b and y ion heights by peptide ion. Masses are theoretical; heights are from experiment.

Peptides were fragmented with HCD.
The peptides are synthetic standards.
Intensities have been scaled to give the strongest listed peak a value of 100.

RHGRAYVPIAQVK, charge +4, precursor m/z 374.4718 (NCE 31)
147.113	18% y1+
246.181	15% y2+
254.149	2% b4++
289.667	14% b5++
328.211	9% y6++
371.199	60% b6++
374.240	10% y3+
420.733	100% b7++
445.277	38% y4+
469.259	5% b8++
525.801	2% b9++
558.361	10% y5+
578.327	1% b5+
655.414	10% y6+
741.390	3% b6+

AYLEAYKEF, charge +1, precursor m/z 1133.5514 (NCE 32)
235.108	96% b2+
348.192	72% b3+
423.224	98% y3+
477.234	100% b4+
548.271	90% b5+
586.287	42% y4+
657.324	18% y5+
711.335	32% b6+
786.367	10% y6+
968.472	78% b8+

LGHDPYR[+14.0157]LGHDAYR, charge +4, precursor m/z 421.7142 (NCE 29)
171.113	5% b2+
175.119	14% y1+
308.172	7% b3+
331.156	8% y5++
338.182	15% y2+
359.667	2% y6++
387.537	4% b10+++
409.219	31% y3+
416.209	3% y7++
421.219	63% y10+++
423.199	12% b4+
425.879	4% b11+++
427.219	16% b7++
459.562	10% y11+++
501.267	3% y8++
505.248	21% y12+++
512.272	8% b9++
524.246	57% y4+
582.799	18% y9++
631.325	100% y10++
661.305	3% y5+
688.839	35% y11++
718.327	3% y6+
831.411	3% y7+
853.432	8% b7+

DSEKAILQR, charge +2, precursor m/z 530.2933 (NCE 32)
175.119	12% y1+
203.066	8% b2+
303.178	9% y2+
332.109	3% b3+
364.742	24% y6++
416.262	28% y3+
429.264	7% y7++
460.204	4% b4+
472.780	29% y8++
529.346	44% y4+
531.241	14% b5+
600.383	100% y5+
644.325	6% b6+
728.478	29% y6+
757.409	2% b7+
857.520	8% y7+

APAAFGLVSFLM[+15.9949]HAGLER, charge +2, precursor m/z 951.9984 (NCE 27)
169.097	11% b2+
175.119	14% y1+
240.134	27% b3+
304.162	8% y2+
311.171	27% b4+
417.246	6% y3+
458.240	22% b5+
474.267	26% y4+
515.261	17% b6+
545.304	18% y5+
628.345	48% b7+
682.363	25% y6+
723.382	17% y13++
727.414	45% b8+
796.916	26% y14++
814.446	10% b9+
829.398	21% y7+
832.435	33% y15++
867.953	12% y16++
916.480	22% y17++
942.483	28% y8+
961.514	7% b10+
1074.598	9% b11+
1089.551	29% y9+
1176.583	100% y10+
1275.651	65% y11+
1358.693	6% b13+
1388.735	18% y12+
1429.730	9% b14+
1445.757	45% y13+
1592.825	25% y14+
1599.835	4% b16+
1728.878	9% b17+

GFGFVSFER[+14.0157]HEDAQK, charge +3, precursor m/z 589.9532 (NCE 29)
147.113	3% y1+
205.097	16% b2+
262.119	11% b3+
275.171	1% y2+
346.208	8% y3+
364.172	1% y6++
409.187	2% b4+
449.230	1% y7++
461.235	3% y4+
508.255	1% b5+
513.752	1% y8++
587.286	4% y9++
630.802	32% y10++
680.336	44% y11++
727.337	2% y6+
753.870	16% y12++
782.381	100% y13++

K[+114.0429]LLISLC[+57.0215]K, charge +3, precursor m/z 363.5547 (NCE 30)
147.113	14% y1+
307.143	100% y2+
310.675	2% y5++
356.229	37% b2+
420.228	26% y3+
469.313	72% b3+
507.260	100% y4+
582.397	2% b4+
620.344	48% y5+
733.428	7% y6+

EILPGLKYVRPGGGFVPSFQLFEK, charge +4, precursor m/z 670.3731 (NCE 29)
147.113	12% y1+
243.134	12% b2+
276.155	4% y2+
356.218	1% b3+
406.221	3% y6++
423.224	13% y3+
498.263	98% y8++
536.308	15% y4+
643.340	4% y17+++
664.366	15% y5+
672.375	7% b19+++
719.414	4% b14++
742.741	7% y20+++
775.091	100% y21+++
792.948	27% b15++
811.435	22% y6+
812.786	43% y22+++
842.483	16% b16++
882.975	6% y16++
898.467	37% y7+
934.525	4% b18++
964.507	10% y17++
995.520	75% y8+
1028.554	4% y18++
1113.607	3% y20++